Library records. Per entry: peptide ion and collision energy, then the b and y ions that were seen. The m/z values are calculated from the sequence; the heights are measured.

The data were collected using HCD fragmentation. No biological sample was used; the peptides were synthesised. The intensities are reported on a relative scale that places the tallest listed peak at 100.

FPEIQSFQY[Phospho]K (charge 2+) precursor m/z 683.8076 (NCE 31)
147.113 7 y1 | 245.128 19 b2 | 374.171 28 b3 | 390.142 21 y2 | 487.255 8 b4
518.201 10 y3 | 610.273 100 y9^2 | 615.314 5 b5 | 665.269 15 y4 | 702.346 3 b6
752.302 40 y5 | 880.360 8 y6 | 977.473 3 b8 | 993.444 37 y7 | 1122.487 23 y8
1219.539 10 y9

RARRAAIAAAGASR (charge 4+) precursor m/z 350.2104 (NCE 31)
167.098 2 y3^2 | 175.119 20 y1 | 180.787 1 b4^3 | 204.466 2 b5^3 | 228.146 13 b2
231.127 2 y5^2 | 262.151 22 y2 | 265.840 9 b7^3 | 270.677 2 b4^2 | 289.519 32 b8^3
306.196 1 b5^2 | 313.198 18 b9^3 | 333.188 22 y3 | 336.877 5 b10^3 | 341.715 10 b6^2
390.210 100 y4 | 398.257 22 b7^2 | 433.775 65 b8^2 | 461.247 42 y5 | 469.294 44 b9^2
504.812 2 b10^2 | 532.284 14 y6 | 533.323 5 b11^2 | 603.321 4 y7

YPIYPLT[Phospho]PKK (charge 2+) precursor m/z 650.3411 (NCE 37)
147.113 41 y1 | 261.123 100 b2 | 372.261 86 y3 | 374.207 98 b3 | 537.271 25 b4
763.411 98 y6 | 926.475 88 y7 | 1039.559 30 y8

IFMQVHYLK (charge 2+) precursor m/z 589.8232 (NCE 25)
147.113 16 y1 | 260.197 6 y2 | 261.160 47 b2 | 392.200 4 b3 | 423.260 13 y3
459.747 41 y7^2 | 520.259 3 b4 | 533.281 59 y8^2 | 560.319 20 y4 | 619.327 4 b5
659.388 17 y5 | 756.386 8 b6 | 787.446 30 y6 | 918.487 100 y7 | 1032.534 12 b8
1065.555 26 y8

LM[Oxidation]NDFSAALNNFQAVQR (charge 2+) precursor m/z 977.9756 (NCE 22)
175.119 30 y1 | 261.127 30 b2 | 303.178 70 y2 | 402.246 40 y3 | 473.283 60 y4
490.197 40 b4 | 601.342 40 y5 | 637.265 30 b5 | 724.297 20 b6 | 748.410 30 y6
795.334 20 b7 | 847.916 10 y15^2 | 862.453 30 y7 | 866.371 30 b8 | 976.496 100 y8
979.455 30 b9 | 1089.580 60 y9 | 1160.617 60 y10 | 1231.654 30 y11 | 1318.686 40 y12
1465.755 20 y13 | 1694.824 10 y15

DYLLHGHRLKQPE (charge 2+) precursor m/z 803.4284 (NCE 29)
148.060 15 y1 | 245.113 100 y2 | 279.098 50 b2 | 373.172 10 y3 | 392.182 60 b3
505.266 10 b4 | 551.299 55 y9^2 | 607.841 25 y10^2 | 617.346 25 b10^2 | 642.325 20 b5
664.383 20 y11^2 | 681.375 100 b11^2 | 699.346 10 b6 | 729.902 5 b12^2 | 745.915 35 y12^2
770.452 15 y6 | 836.405 5 b7 | 907.511 15 y7 | 964.532 65 y8 | 992.506 10 b8
1101.591 45 y9 | 1214.675 10 y10 | 1233.685 20 b10 | 1361.744 15 b11